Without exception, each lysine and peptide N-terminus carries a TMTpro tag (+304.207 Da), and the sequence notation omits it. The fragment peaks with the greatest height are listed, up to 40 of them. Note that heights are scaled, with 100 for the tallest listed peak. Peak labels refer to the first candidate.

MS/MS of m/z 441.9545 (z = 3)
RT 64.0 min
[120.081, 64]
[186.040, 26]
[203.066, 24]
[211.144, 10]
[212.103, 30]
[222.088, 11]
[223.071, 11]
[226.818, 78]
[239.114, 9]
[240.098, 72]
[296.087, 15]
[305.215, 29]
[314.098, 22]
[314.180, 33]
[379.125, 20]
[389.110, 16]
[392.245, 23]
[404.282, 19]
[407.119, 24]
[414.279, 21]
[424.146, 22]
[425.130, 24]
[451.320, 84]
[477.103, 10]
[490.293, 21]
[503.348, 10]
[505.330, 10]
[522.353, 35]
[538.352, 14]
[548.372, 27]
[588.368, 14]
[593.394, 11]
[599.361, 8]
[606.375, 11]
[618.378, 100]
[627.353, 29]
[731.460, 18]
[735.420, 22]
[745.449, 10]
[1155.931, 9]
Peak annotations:
305.215: cleaved tag
404.282: b1
451.320: y1
503.348: b2
505.330: y2-NH3
522.353: y2
593.394: y3
618.378: b3
731.460: b4
Suggested sequence: VVDLAAK
P(correct): 99%
Modifications: only the fixed ones; Chemical formula: C48[13C]14H108N10[15N]4O16; Theoretical neutral mass: 1322.8419 Da; Precursor mass error: -0.2 ppm; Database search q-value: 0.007; Neutral mass: 1322.842 Da; Stretches of unproven order: none

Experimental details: Digestion enzyme: trypsin. Spectra were acquired on Orbitrap Fusion Lumos.